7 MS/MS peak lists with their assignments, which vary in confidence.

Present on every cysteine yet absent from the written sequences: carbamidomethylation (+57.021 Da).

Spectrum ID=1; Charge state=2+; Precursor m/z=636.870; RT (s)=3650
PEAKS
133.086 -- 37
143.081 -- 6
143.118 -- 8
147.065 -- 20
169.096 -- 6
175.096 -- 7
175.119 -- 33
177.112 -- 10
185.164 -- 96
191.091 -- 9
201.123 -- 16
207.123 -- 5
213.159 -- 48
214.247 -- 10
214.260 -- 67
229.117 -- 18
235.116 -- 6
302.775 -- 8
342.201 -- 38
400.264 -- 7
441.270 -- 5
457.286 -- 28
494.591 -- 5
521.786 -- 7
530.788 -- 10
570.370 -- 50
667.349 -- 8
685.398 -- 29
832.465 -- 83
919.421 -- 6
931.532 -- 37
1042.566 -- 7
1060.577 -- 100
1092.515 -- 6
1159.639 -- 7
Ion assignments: 175.12 [y1] | 185.16 [a2] | 201.12 [int(VE-CO)] | 213.16 [b2] | 229.12 [int(VE)] | 342.20 [b3] | 400.26 [y3] | 441.27 [b4] | 457.29 [y4] | 521.79 [y9-H2O++] | 530.79 [y9++] | 570.37 [y5] | 685.40 [y6] | 832.47 [y7] | 931.53 [y8] | 1042.57 [y9-H2O] | 1060.58 [y9] | 1159.64 [y10]
Peptide matches:
- IVEVFDIGPKR | 99%
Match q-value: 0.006

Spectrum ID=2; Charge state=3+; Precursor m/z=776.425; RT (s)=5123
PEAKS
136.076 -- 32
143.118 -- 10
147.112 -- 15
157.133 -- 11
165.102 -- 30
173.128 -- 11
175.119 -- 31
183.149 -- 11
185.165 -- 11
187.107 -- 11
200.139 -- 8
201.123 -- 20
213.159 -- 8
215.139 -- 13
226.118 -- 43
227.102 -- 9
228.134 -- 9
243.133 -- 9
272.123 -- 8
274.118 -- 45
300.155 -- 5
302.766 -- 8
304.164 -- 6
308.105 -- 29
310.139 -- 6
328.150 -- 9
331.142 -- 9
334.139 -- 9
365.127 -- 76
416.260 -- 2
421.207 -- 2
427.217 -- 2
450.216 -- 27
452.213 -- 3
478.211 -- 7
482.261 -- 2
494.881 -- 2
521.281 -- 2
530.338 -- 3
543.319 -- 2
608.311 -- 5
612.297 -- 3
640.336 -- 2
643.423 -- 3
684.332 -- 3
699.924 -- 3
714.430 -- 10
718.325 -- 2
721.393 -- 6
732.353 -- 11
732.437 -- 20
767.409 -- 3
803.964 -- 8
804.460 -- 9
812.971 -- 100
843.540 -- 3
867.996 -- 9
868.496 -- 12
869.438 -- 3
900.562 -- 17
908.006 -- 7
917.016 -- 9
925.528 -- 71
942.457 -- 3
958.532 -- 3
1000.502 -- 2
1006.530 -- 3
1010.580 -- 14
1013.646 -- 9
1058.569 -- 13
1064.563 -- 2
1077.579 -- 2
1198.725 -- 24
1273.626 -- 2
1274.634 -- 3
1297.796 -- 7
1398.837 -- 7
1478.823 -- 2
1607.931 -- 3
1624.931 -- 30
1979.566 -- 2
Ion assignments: 147.11 [y1] | 173.13 [int(TV-CO)] | 185.17 [int(VL-CO)] | 200.14 [int(NL-CO)] | 201.12 [int(TV)] | 213.16 [int(VL)] | 226.12 [int(PQ)] | 227.10 [int(PE)] | 228.13 [int(NL)] | 308.11 [b2] | 310.14 [int(PET-H2O)] | 328.15 [int(PET)] | 331.14 [int(CGL)] | 365.13 [b3] | 427.22 [int(PETV)] | 450.22 [a4] | 452.21 [int(PQPE)] | 478.21 [b4] | 530.34 [y4] | 612.30 [int(PETVGQ)] | 643.42 [y5] | 699.92 [y13++] | 803.96 [y15-H2O++] | 804.46 [y15-NH3++] | 812.97 [y15++] | 843.54 [y7] | 868.00 [y16-H2O++] | 868.50 [y16-H2O++ M+1] | 900.56 [y8] | 917.02 [y17-NH3++] | 925.53 [y17++] | 1010.58 [y19++] | 1013.65 [y9] | 1198.73 [y11] | 1297.80 [y12] | 1398.84 [y13] | 1624.93 [y15]
Peptide matches:
- FCGLPQPETVGQLGTVLRNLK | 99%
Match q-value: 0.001

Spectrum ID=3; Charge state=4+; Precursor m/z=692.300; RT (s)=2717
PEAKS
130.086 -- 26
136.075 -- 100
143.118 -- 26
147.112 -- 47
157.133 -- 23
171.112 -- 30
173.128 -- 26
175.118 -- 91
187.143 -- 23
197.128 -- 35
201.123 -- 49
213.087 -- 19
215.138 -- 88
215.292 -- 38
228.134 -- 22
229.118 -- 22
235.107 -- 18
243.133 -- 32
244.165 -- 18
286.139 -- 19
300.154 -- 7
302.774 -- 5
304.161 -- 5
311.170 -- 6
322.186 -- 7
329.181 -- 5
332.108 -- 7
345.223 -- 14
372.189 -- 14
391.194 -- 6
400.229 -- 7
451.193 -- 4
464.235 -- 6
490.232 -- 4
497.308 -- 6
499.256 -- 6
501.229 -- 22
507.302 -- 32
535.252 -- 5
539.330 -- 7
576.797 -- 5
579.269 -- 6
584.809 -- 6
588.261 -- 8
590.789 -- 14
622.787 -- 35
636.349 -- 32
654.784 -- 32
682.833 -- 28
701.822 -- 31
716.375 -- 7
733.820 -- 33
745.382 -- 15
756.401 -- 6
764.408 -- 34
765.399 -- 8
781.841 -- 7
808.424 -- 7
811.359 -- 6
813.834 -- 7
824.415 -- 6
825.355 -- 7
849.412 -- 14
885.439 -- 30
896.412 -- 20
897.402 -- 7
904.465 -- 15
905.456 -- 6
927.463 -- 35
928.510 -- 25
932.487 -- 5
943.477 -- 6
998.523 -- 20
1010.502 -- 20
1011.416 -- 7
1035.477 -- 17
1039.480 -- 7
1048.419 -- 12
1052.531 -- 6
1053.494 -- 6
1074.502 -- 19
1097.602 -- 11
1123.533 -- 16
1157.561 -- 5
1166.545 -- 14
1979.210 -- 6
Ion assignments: 136.08 [imm. Y] | 175.12 [y1] | 215.14 [a2] | 243.13 [b2] | 322.19 [y2] | 372.19 [b3-H2O] | 464.24 [y7++] | 507.30 [y4] | 535.25 [b4-H2O] | 622.79 [y10-CH4SO++] | 636.35 [y5] | 654.78 [y10++] | 701.82 [y12-CH4SO++] | 733.82 [y12++] | 764.41 [y6] | 781.84 [y13-CH4SO++] | 813.83 [y13++] | 849.41 [b7-H2O] | 927.46 [y7] | 1010.50 [y8-CH4SO] | 1035.48 [b9-H2O] | 1053.49 [b9] | 1074.50 [y8]
Peptide matches:
- ELFYKADGESCSASM[Oxidation]M[Oxidation]YQEGKFR | 99%
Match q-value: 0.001

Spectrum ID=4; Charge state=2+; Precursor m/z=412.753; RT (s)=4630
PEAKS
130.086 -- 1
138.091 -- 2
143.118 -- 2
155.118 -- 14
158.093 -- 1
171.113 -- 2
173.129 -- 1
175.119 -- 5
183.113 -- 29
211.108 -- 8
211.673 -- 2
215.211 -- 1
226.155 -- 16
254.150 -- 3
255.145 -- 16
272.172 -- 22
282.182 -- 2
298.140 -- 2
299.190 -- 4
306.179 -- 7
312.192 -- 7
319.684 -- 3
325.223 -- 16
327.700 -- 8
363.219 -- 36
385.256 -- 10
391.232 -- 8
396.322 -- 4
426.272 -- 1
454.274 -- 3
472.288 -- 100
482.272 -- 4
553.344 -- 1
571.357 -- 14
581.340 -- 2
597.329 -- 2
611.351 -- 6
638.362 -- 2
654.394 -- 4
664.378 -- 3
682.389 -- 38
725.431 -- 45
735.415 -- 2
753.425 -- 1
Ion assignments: none
Peptide matches: unassigned

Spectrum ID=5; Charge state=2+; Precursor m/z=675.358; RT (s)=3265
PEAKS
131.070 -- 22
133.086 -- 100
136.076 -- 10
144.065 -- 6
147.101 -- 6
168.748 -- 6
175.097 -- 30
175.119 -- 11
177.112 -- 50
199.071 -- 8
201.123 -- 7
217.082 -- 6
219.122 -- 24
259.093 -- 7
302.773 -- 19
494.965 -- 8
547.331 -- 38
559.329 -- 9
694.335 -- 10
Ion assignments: none
Peptide matches: no reliable match

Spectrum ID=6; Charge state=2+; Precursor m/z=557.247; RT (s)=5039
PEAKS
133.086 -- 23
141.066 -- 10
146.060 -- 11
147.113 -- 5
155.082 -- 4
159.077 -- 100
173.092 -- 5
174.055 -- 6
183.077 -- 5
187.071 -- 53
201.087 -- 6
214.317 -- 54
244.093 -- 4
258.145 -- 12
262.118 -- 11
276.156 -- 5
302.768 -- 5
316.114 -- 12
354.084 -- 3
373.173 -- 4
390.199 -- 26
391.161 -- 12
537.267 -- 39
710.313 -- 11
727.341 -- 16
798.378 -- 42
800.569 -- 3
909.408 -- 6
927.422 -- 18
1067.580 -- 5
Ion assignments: none
Peptide matches: not identified

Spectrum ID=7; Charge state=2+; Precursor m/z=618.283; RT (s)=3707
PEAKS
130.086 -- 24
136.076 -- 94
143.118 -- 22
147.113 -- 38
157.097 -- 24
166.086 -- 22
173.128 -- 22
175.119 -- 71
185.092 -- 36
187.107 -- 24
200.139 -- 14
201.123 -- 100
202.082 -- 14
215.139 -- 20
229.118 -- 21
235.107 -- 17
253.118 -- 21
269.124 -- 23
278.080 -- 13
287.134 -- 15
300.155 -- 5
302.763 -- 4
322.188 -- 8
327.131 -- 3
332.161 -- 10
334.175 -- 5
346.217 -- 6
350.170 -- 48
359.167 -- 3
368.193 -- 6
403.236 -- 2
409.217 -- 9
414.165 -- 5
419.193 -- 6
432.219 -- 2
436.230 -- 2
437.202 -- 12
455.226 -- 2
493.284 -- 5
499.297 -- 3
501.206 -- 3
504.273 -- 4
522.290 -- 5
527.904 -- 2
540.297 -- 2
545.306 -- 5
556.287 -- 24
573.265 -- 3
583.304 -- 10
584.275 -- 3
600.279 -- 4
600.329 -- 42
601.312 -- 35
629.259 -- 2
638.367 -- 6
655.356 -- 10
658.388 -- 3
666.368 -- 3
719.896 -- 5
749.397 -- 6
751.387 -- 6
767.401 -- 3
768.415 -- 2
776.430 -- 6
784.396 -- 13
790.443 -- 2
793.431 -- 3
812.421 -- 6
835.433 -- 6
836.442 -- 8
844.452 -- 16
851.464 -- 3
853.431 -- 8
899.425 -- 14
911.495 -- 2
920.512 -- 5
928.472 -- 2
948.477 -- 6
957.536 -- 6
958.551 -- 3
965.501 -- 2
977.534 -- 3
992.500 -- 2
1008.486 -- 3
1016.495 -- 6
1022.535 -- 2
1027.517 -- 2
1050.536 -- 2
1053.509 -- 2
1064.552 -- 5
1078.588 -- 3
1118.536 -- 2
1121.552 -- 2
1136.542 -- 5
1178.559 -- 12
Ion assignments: none
Peptide matches: unidentified

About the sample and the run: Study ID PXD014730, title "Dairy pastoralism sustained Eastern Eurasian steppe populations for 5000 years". The sample material stems from Homo sapiens. Ancient dental calculus from individuals at archaeological sites in the Eastern Eurasian steppe was analysed by shotgun proteomics to detect dietary milk proteins. The aim was to date the onset of ruminant and horse dairying across about 5000 years. Digestion enzyme: trypsin. MS used: Q Exactive.